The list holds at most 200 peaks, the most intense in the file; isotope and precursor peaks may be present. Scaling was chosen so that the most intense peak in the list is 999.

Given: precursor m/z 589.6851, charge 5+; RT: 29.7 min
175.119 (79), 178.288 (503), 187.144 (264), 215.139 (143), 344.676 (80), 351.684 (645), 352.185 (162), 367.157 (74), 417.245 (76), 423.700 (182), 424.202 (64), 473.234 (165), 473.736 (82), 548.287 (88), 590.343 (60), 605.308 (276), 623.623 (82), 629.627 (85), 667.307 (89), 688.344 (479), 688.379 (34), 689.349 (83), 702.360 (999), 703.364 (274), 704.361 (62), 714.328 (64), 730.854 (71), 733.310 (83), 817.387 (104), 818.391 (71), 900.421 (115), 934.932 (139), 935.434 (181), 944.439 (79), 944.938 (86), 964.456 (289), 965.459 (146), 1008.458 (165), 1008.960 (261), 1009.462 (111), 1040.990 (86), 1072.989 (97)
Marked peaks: 175.119 y1+ +R | 417.245 y3+ +IE | 548.287 y4+ +M | 605.308 y5+ +G | 702.360 y6+ +P | 351.684 y6++ | 733.310 b5+ | 367.157 b5++ | 423.700 b6++ +I | 473.234 b7++ +V | 900.421 b14++ | 629.627 b15+++ +S | 1008.458 b16++ +E | 934.932 b15-H2O++ | 352.185 y6++ M+1 | 424.202 b6++ M+1 | 473.736 b7++ M+1 | 703.364 y6+ M+1 | 704.361 y6+ M+2 | 935.434 b15-H2O++ M+1 | 1008.960 b16++ M+1 | 1009.462 b16++ M+2
Best match: M(+15.99)RHYEIVFMVHPDQSEQVPGMIER
ID confidence: highly likely
Also possible: n/a
PTMs: oxidation on M1
Chemical formula: C128H198N36O38S3
Mass error: +2.1 ppm
Matched intensity: 60%
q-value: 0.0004
From protein: Small ribosomal subunit protein bS6 (rpsF, P0A4D1)
Protein's organism: Escherichia coli
Neutral mass: 2943.389 Da
Order not fixed by the main ion series: M1-E5, F8-Q14, Q17-V18, I22-E23

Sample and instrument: Sample from Escherichia coli. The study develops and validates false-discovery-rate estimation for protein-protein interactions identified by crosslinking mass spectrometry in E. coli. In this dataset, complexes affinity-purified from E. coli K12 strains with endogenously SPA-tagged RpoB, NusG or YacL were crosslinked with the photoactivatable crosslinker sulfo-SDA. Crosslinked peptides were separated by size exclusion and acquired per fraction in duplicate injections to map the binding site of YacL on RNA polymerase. The sample: run type: fraction series; strain: K12; material: affinity pull-down eluate from cell lysate; genotype: SPA-tagged nusG; treatment: anti-FLAG pull-down, bait NusG; extract: sulfo-SDA crosslinked tryptic peptides, peptide size exclusion fraction; fraction: SEC fraction 06. Digest: trypsin. The peptides were measured on Orbitrap Fusion Lumos.